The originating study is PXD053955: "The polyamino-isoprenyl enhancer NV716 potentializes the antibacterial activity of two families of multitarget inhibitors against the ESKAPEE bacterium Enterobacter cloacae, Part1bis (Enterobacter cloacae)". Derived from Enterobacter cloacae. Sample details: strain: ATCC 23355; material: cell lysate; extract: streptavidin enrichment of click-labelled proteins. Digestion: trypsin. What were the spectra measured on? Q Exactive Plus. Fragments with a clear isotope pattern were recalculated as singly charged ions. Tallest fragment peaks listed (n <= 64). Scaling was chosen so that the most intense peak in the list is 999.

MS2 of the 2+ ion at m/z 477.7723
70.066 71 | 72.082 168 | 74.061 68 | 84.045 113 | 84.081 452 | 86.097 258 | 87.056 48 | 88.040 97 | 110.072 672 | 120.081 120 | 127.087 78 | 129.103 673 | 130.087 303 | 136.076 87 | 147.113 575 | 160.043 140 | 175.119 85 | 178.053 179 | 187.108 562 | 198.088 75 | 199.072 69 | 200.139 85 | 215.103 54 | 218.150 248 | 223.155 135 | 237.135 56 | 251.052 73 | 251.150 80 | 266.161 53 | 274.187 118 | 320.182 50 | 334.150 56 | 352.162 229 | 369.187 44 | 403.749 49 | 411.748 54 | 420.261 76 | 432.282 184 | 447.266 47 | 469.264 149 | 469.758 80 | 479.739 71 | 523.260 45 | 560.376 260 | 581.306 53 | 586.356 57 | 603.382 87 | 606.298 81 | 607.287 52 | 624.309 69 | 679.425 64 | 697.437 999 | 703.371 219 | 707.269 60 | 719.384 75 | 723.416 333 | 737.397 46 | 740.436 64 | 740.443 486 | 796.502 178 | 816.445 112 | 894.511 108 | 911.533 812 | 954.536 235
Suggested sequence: DVHK(+43.01)TIAK 90%
Formula: C41H71N13O13
Cleavages seen: 7 of 7
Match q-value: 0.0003
Precursor neutral mass: 953.530 Da
Ion assignments: 72.082 -> imm. V; 74.061 -> imm. T; 84.081 -> imm. K-NH3; 86.097 -> imm. L/I; 88.040 -> a1; 110.072 -> imm. H; 129.103 -> y1-H2O; 130.087 -> y1-NH3; 147.113 -> y1; 187.108 -> a2; 200.139 -> y2-H2O; 215.103 -> b2; 218.150 -> y2; 237.135 -> internal VH; 334.150 -> b3-H2O; 352.162 -> b3; 411.748 -> y7-NH3++; 420.261 -> y7++; 432.282 -> y4; 469.264 -> prec-NH3++; 523.260 -> b4; 586.356 -> y5-NH3; 603.382 -> y5; 606.298 -> b5-H2O; 607.287 -> b5-NH3; 624.309 -> b5; 719.384 -> b6-H2O; 723.416 -> y6-NH3; 737.397 -> b6; 740.443 -> y6; 954.536 -> prec